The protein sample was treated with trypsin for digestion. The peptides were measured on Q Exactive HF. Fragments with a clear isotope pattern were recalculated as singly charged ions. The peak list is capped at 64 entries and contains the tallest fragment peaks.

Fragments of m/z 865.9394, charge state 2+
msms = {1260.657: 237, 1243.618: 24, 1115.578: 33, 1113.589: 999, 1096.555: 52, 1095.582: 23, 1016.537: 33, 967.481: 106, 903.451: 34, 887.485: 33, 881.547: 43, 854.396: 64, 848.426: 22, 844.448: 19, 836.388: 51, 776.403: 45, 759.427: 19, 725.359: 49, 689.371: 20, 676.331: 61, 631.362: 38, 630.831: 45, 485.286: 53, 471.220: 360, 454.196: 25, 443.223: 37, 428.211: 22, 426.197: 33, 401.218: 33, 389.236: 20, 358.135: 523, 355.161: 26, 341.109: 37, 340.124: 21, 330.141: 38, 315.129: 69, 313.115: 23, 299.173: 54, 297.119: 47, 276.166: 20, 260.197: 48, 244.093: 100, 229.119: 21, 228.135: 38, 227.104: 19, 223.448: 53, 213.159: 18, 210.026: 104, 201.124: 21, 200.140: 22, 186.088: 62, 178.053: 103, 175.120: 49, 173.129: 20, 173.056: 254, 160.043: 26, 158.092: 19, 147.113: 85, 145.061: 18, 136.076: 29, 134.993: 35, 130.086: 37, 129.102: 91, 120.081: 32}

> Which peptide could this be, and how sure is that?
[Carbamyl]-EANLFPEQQNKEIK
Reliability: 90%

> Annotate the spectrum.
120.081 -> imm F, 129.102 -> y1-H2O, 130.086 -> y1-NH3, 145.061 -> a1, 147.113 -> y1, 158.092 -> int. AN-CO, 173.056 -> b1, 186.088 -> int. AN, 200.140 -> int. NL-CO, 227.104 -> int. PE, 228.135 -> int. NL, 244.093 -> b2, 260.197 -> y2, 299.173 -> int. ANL, 330.141 -> a3, 340.124 -> b3-H2O, 341.109 -> b3-NH3, 355.161 -> int. PEQ, 358.135 -> b3, 389.236 -> y3, 443.223 -> a4, 454.196 -> b4-NH3, 471.220 -> b4, 630.831 -> y10^2, 725.359 -> int. PEQQNK, 759.427 -> y6, 887.485 -> y7, 1016.537 -> y8, 1095.582 -> y9-H2O, 1096.555 -> y9-NH3, 1113.589 -> y9, 1243.618 -> y10-NH3, 1260.657 -> y10

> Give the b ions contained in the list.
b1, b2, b3 and b4.

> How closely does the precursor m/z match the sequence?
theoretical_mz=865.9390; error=+0.4 ppm.